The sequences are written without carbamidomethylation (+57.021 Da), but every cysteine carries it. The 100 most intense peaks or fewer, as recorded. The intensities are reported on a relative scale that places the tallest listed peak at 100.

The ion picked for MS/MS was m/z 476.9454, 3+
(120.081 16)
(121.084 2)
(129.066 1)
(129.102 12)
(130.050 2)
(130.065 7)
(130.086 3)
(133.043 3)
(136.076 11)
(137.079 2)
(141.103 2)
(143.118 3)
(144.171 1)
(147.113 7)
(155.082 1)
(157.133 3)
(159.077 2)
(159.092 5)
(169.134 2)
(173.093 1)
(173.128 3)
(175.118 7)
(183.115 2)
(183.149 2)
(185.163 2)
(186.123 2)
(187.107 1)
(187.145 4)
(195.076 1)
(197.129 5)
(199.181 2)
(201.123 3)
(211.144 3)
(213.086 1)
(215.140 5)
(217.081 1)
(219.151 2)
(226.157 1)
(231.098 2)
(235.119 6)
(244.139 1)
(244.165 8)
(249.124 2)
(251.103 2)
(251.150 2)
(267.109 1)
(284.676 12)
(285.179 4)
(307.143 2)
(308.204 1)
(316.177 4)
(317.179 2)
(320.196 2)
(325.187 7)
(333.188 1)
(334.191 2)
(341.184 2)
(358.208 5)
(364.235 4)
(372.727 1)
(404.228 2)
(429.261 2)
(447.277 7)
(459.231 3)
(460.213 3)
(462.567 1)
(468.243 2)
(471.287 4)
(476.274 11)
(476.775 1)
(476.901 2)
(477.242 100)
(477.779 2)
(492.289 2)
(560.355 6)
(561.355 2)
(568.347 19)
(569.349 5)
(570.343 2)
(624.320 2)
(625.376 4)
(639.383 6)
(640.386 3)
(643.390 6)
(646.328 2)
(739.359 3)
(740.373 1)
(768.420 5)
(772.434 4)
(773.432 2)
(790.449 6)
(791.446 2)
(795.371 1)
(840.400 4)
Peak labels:
147.11 → y1 +K
244.17 → y2 +P
358.21 → y3 +N
471.29 → y4 +L
568.35 → y5 +P
284.68 → y5^2
639.38 → y6 +A
320.20 → y6^2
768.42 → y7 +E
235.12 → b2 +HP
334.19 → b3 +V
447.28 → b4 +L
560.36 → b5 +L
790.45 → b7 +TE
129.10 → y1-H2O
130.09 → y1-NH3
226.16 → y2-H2O
341.18 → y3-NH3
316.18 → b3-H2O
429.26 → b4-H2O
643.39 → b6-H2O
772.43 → b7-H2O
325.19 → internal PLN
285.18 → y5^2+i
317.18 → b3-H2O+i
561.36 → b5+i
569.35 → y5+i
640.39 → y6+i
773.43 → b7-H2O+i
791.45 → b7+i
Peptide call: HPVLLTEAPLNPK (secure, 99%)
Mods: none | Precursor error: +0.5 ppm | Intensity explained: 36% | Bond coverage: 11 of 12 | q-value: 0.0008 | Peptide ends: one end was not made by the enzyme

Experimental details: Enzyme: trypsin. Instrument used: LTQ Orbitrap. Fragmentation used: HCD.